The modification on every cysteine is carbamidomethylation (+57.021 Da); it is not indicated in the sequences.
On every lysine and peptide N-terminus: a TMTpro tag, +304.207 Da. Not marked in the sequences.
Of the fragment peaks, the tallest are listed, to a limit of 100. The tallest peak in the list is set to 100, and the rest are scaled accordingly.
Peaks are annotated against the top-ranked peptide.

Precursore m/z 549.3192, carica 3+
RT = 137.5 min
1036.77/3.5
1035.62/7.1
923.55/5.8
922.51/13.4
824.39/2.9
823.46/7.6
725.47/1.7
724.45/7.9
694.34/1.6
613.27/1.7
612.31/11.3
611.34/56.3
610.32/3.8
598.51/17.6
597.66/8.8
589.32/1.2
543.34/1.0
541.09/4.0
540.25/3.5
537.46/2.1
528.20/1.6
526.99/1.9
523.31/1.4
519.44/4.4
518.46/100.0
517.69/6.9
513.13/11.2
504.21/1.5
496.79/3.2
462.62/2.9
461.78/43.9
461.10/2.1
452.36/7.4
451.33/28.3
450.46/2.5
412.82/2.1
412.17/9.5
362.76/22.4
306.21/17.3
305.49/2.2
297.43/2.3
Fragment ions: y1 (451.33), y2 (611.34), y2²⁺ (306.21), y3 (724.45), y3²⁺ (362.76), y7²⁺ (597.66), b5 (922.51), b5²⁺ (461.78), b6 (1035.62), b6²⁺ (518.46), b7²⁺ (598.51), b4²⁺ or y4²⁺ (412.17), y2+i (612.31), y3+i (725.47), b5+i (923.55), b6+i (1036.77)
Proposed peptide: FEIEVLCK (almost certain)
Modifications: only the fixed ones
Share of listed intensity explained: 81%
Bond coverage: 4 of 7
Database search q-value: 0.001
Organism: Homo sapiens
Neutral mass: 1644.936 Da
Order not shown by the fragments: E2-V5

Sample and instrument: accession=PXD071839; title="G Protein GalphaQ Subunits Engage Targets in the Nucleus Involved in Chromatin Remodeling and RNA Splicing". Sample: Homo sapiens. Conditions of this sample: strain: HEK293A; material: cells; extract: streptavidin pulldown of biotinylated proteins; multiplexed conditions: Galphaq(Q209L)-TurboID, Galphaq(wild type)-TurboID, TurboID-CaaX control. Proteolysis was carried out with trypsin. Peptides were fragmented with CID and the spectra were recorded on Orbitrap Fusion. Fragment masses are of low resolution, good to about 0.5 m/z.